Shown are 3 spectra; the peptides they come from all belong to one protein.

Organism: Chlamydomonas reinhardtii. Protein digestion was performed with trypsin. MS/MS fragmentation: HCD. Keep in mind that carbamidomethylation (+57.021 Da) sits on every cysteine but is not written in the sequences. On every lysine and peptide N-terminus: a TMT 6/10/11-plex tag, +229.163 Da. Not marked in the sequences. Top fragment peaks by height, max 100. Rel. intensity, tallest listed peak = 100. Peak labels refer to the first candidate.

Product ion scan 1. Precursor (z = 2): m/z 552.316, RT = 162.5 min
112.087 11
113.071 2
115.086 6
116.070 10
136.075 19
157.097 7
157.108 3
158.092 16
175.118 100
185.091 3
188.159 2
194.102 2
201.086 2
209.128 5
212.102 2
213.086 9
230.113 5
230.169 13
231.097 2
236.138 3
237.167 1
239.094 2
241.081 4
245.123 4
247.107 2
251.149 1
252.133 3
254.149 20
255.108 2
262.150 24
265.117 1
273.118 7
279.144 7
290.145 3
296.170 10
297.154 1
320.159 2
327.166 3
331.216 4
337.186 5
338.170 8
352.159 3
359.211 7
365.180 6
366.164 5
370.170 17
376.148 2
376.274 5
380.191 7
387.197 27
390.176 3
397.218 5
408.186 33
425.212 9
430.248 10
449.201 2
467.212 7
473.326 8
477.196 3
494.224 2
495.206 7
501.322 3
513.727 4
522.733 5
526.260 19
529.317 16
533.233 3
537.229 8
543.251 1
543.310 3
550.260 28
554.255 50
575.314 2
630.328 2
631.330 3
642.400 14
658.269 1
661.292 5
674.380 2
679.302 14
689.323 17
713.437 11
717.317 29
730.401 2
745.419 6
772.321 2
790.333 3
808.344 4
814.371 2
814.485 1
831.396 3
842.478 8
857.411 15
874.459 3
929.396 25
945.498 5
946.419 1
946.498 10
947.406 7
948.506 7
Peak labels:
ion	m/z
R-NH3 immonium	112.087
y1-H2O	157.108
y1-NH3	158.092
y1	175.118
tag ion	230.169
y2-NH3	245.123
y2	262.150
a1	331.216
b1	359.211
b2	430.248
a3	501.322
b3	529.317
precursor-H2O^2	543.310
y5	575.314
b4	642.400
y6	674.380
b5	713.437
y7	745.419
a6	814.485
b6	842.478
Top candidate: EAVLAESR
Probability: 99%

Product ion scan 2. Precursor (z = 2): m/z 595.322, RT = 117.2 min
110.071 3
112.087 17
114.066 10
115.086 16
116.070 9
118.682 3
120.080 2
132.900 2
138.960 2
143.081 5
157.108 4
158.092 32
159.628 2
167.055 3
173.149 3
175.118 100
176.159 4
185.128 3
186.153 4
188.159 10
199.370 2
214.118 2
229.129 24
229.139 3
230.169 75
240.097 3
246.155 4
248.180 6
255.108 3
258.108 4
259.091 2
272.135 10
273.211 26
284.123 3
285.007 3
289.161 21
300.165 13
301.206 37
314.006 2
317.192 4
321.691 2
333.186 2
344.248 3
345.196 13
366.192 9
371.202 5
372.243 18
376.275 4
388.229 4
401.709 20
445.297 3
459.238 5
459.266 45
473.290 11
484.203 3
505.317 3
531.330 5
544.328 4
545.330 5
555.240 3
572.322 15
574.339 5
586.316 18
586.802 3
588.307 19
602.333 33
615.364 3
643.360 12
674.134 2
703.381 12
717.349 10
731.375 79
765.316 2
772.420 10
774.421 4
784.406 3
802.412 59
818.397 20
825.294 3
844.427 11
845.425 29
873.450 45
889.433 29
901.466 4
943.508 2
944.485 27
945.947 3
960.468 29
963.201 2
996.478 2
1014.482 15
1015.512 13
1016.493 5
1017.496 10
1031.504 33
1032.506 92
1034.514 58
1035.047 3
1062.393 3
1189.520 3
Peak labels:
ion	m/z
R-NH3 immonium	112.087
internal-AA-CO	115.086
internal-AA	143.081
y1-H2O	157.108
y1-NH3	158.092
y1	175.118
internal-AAA	214.118
y2-NH3	229.129
tag ion	230.169
y2	246.155
internal-EE	259.091
a1	273.211
y3-NH3	300.165
b1	301.206
y3	317.192
a2	344.248
y4-NH3	371.202
b2	372.243
y4	388.229
a3	445.297
y5	459.266
b3	473.290
a4	574.339
precursor-H2O^2	586.316
precursor-NH3^2	586.802
y6	588.307
b4	602.333
a5	703.381
y7	717.349
b5	731.375
a6	774.421
b6-H2O	784.406
b6	802.412
y8	818.397
b7	873.450
y9	889.433
b8	944.485
Top candidate: AATEEAAAAR
Probability: 99%

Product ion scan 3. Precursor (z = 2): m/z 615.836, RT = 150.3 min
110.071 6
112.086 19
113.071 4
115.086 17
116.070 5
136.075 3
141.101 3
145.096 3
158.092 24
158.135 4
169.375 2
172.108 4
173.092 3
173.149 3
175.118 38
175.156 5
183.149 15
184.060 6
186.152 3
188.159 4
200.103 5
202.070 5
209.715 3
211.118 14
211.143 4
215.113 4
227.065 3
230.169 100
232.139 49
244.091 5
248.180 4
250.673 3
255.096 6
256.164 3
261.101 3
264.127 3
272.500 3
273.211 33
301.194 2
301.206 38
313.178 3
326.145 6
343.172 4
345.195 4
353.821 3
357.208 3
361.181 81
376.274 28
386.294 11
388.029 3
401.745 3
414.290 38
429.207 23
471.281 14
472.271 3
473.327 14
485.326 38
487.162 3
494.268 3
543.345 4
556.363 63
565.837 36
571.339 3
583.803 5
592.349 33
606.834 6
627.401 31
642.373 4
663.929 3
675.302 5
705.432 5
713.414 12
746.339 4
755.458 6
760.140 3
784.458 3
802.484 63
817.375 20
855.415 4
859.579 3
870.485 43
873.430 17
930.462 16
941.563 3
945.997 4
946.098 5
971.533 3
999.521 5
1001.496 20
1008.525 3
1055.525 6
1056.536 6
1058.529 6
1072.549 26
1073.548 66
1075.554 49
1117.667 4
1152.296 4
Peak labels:
ion	m/z
R-NH3 immonium	112.086
y1-NH3	158.092
internal-AQ-CO	172.108
y1	175.118
internal-AQ	200.103
y2-NH3	215.113
tag ion	230.169
y2	232.139
internal-QD	244.091
internal-LAA	256.164
a1	273.211
b1	301.206
y3-H2O	343.172
y3	361.181
a2	386.294
b2	414.290
b3	485.326
b4	556.363
precursor-H2O^2	606.834
b5	627.401
y6	675.302
y7	746.339
b6	755.458
y8	817.375
b7	870.485
y9	930.462
a8	971.533
b8	999.521
Top candidate: ALAAAQDEGR
Probability: 99%

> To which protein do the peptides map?
Uncharacterized protein (CHLRE_14g623350v5, A0A2K3CY58).

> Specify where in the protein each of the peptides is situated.
EAVLAESR (267-274), AATEEAAAAR (293-302), ALAAAQDEGR (304-313).

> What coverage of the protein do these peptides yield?
5%, that is 28 of 536 residues.